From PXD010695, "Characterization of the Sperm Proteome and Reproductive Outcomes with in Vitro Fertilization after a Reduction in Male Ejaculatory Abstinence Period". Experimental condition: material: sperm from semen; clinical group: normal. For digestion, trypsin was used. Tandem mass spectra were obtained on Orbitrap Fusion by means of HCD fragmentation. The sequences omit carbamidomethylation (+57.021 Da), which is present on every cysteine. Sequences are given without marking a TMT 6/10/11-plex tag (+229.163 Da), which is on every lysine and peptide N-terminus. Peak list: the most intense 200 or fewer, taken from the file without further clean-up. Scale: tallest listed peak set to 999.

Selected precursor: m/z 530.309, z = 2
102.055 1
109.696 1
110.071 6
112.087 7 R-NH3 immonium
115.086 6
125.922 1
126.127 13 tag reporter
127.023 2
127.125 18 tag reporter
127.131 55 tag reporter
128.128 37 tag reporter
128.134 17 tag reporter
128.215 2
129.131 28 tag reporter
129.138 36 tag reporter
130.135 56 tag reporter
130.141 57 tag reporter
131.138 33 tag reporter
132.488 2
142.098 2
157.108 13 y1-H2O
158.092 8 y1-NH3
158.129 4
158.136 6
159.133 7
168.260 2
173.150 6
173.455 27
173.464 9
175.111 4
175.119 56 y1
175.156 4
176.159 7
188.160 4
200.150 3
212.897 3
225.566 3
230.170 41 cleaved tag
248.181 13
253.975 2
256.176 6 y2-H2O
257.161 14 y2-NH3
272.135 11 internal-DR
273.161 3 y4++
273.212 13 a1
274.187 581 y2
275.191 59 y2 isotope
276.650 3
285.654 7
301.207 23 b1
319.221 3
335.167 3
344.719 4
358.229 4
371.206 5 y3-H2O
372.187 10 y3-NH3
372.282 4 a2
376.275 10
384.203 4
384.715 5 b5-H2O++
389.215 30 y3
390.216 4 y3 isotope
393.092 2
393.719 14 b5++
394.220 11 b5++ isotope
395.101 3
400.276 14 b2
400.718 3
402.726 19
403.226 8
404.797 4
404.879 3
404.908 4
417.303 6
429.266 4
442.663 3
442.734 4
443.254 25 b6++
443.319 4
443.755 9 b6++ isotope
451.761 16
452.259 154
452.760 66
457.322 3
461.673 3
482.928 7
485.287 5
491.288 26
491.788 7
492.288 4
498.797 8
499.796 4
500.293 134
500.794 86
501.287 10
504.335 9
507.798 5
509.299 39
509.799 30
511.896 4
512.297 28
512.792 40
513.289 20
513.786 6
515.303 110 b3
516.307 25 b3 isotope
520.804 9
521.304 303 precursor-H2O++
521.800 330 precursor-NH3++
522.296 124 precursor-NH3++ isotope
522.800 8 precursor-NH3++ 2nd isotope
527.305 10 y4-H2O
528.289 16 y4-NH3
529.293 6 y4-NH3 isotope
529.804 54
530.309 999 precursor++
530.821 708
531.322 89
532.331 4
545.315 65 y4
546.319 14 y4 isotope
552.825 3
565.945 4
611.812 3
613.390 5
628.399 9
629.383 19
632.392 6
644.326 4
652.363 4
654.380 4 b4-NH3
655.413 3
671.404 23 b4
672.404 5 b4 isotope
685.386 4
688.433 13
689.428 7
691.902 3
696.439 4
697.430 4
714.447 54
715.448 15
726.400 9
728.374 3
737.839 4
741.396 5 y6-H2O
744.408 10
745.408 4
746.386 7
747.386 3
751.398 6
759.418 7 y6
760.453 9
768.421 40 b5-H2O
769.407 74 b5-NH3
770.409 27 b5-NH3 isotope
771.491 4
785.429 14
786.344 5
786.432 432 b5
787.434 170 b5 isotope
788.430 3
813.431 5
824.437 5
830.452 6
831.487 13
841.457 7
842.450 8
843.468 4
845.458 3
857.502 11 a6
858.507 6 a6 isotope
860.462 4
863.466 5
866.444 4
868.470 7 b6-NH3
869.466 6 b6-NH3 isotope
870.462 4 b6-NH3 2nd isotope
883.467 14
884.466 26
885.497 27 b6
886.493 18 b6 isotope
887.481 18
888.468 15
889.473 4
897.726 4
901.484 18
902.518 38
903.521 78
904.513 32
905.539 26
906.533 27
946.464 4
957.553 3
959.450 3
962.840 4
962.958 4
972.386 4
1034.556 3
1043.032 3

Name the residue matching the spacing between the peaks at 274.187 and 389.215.
Between the peaks lies a gap of 115.028, matching aspartate (D), for which the residue mass is 115.027.

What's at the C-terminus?
Arginine (R)

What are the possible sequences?
AVDRDVR
Match probability: 98%

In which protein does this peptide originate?
Delta-aminolevulinic acid dehydratase (ALAD, P13716), residues 237 to 243.

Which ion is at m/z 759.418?
The peak at m/z 759.418 is the ion y6, which here means the last 6 residues (VDRDVR), charge 1+.

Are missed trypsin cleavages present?
The chain stayed uncut after R4, which makes 1.